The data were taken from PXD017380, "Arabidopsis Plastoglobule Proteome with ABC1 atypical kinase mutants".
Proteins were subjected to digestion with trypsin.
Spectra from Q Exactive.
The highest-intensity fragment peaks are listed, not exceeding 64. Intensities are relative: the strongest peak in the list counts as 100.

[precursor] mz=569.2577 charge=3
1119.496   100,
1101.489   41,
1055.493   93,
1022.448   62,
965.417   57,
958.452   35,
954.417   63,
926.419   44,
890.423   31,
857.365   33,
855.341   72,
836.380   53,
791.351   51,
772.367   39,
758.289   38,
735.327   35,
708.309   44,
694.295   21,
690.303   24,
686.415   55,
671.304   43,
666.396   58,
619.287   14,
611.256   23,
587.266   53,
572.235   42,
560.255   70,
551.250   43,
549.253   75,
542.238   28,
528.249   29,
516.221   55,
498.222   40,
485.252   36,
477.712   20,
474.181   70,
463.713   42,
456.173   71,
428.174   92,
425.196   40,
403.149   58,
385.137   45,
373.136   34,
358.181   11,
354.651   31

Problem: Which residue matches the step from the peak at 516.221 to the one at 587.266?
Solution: The step is 71.045; alanine (A) has residue mass 71.037 and matches it.

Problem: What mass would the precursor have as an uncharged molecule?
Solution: 1704.751 Da. Working: subtract the proton mass 1.00728 from the m/z, then multiply by 3.

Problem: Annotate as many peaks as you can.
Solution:
- y4, 549.253
- y5 +W, 735.327
- y6 +T, 836.380
- y7 +E, 965.417
- y8 +G, 1022.448
- y9 +P, 1119.496
- y9++, 560.255
- b5, 516.221
- b6 +A, 587.266
- y4-CH4SO, 485.252
- y9-CH4SO, 1055.493
- y9-H2O, 1101.489
- y9-CH4SO++, 528.249
- y9-H2O++, 551.250
- b5-H2O, 498.222
- int. ADDA, 373.136
- int. TADD, 403.149
- int. TWH, 425.196
- int. TWHM[Oxidation], 572.235
- int. PGETWH, 708.309

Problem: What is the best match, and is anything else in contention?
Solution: ITADDAPGETWHM[Oxidation]VF
Probability correct: 85%
Competing matches: ITADDAPGETWH[Oxidation]MVF (prob. 15%)